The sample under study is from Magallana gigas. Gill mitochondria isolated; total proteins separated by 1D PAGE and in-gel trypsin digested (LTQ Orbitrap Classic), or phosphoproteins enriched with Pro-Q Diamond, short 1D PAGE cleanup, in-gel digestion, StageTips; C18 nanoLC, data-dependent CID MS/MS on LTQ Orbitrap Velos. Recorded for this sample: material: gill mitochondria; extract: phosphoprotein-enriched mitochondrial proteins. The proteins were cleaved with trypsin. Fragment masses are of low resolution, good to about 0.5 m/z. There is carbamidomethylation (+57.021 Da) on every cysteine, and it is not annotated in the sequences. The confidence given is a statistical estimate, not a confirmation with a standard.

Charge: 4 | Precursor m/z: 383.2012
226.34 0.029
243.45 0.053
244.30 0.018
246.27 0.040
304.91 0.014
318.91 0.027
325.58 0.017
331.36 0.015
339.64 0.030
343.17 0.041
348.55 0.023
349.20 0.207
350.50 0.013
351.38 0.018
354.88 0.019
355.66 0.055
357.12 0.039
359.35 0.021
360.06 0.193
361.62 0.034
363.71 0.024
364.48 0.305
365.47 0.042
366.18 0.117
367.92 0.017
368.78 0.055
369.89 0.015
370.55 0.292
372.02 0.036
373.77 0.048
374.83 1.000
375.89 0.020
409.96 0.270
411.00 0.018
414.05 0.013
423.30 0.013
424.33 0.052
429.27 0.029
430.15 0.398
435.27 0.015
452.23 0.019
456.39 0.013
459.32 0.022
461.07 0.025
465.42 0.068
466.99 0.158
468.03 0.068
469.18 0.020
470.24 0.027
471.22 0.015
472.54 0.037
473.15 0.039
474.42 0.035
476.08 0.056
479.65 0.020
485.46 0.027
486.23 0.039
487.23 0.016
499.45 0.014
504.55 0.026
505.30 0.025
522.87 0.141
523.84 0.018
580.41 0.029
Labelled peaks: y2 +VK = 246.27; y6++ = 366.18; y7++ +S = 409.96; y9++ +PE = 522.87; y9+++ = 349.20; y11+++ +KD = 430.15; b4 = 486.23; b4 13C = 487.23
Putative IDs:
1) NQKDPESKEVEVK (99%)
Modifications: none
Theoretical neutral mass: 1528.7733 Da
Intensity explained: 26%
Bonds covered: 5 of 12
Order not shown by the fragments: N1-Q2, K3-D4, P5-E6, K8-E11, V12-K13